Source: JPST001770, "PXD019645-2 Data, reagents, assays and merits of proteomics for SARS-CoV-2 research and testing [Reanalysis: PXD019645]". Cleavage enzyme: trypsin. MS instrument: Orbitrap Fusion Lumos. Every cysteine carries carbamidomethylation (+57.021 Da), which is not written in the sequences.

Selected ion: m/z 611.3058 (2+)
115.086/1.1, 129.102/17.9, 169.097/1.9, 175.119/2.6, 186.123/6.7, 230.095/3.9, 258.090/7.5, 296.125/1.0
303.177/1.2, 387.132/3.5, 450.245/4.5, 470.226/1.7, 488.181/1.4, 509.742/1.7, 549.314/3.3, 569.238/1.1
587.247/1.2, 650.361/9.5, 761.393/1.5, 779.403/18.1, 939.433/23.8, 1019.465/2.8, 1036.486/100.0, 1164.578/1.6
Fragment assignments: 169.10: b2-NH3, 175.12: y1, 186.12: b2, 230.10: internal-PC-CO, 258.09: internal-PC, 303.18: y2, 387.13: internal-PCE, 450.25: y3, 488.18: internal-PCET, 509.74: y8-H2O²⁺, 549.31: y4, 587.25: internal-PCETV, 650.36: y5, 761.39: y6-H2O, 779.40: y6, 939.43: y7, 1019.47: y8-NH3, 1036.49: y8, 1164.58: y9
Assignment: GKPCETVFQR, probability 0.99
Modifications: only the fixed ones | Monoisotopic mass: 1220.5972 Da | Precursor mass error: -0.1 ppm | Share of listed intensity explained: 90% | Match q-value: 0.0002